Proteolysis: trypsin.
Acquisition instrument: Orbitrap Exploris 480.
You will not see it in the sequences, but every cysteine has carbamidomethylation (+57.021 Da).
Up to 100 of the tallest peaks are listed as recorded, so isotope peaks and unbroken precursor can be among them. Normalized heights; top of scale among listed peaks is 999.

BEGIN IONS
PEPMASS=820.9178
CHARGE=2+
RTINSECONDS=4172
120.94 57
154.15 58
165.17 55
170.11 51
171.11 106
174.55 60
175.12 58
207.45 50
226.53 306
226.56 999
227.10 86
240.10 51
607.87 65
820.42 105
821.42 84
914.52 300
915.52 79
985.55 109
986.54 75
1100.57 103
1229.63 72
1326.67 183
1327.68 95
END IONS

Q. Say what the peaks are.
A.
y1	175.12
y7	914.52
y8	985.55
y9	1100.57
y10	1229.63
y11	1326.67
b2	171.11
y11 13C	1327.68

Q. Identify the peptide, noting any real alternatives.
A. VAGSPEDAPLWTIER
Probability correct: 99%

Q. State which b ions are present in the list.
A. b2.